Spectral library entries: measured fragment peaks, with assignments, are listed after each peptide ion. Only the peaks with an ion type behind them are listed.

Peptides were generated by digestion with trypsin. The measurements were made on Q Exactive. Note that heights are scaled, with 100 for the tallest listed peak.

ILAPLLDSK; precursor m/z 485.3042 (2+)
BEGIN PEAKS
(147.112) 12 <y1>
(157.132) 6 <internal LA-CO>
(169.096) 3 <internal AP>
(183.148) 7 <internal PL-CO>
(185.127) 6 <internal LA>
(199.179) 100 <a2>
(211.142) 7 <internal PL>
(227.174) 74 <b2>
(234.143) 25 <y2>
(336.698) 14 <y6²⁺>
(349.169) 3 <y3>
(439.252) 20 <internal PLLD>
(462.253) 22 <y4>
(575.335) 9 <y5>
(672.388) 69 <y6>
(743.426) 91 <y7>
(856.506) 17 <y8>
END PEAKS
Est. probability: 0.99

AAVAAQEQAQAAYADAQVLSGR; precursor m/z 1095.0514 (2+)
BEGIN PEAKS
(232.139) 8 <y2>
(242.148) 36 <b3>
(313.185) 23 <b4>
(319.170) 62 <y3>
(384.222) 31 <b5>
(432.253) 62 <y4>
(512.279) 8 <b6>
(531.322) 8 <y5>
(730.417) 75 <y7>
(845.443) 32 <y8>
(916.479) 73 <y9>
(1079.539) 81 <y10>
(1150.581) 100 <y11>
(1221.616) 90 <y12>
(1349.670) 54 <y13>
(1350.677) 67 <y13 M+1>
(1420.710) 57 <y14>
(1421.713) 82 <y14 M+1>
(1677.808) 16 <y16>
END PEAKS
Est. probability: 0.99

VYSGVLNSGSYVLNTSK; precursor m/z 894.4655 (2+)
BEGIN PEAKS
(147.112) 27 <y1>
(228.133) 7 <internal LN>
(235.143) 53 <a2>
(244.127) 47 <internal SGV>
(263.137) 45 <b2>
(379.195) 15 <a4>
(407.191) 17 <b4>
(449.232) 30 <y4>
(562.316) 54 <y5>
(661.381) 7 <y6>
(885.456) 15 <precursor-H2O²⁺>
(968.499) 56 <y9>
(1055.527) 42 <y10>
(1152.546) 6 <y11-NH3>
(1169.569) 83 <y11>
(1265.631) 15 <y12-NH3>
(1282.658) 100 <y12>
(1525.789) 7 <y15>
END PEAKS
Est. probability: 0.99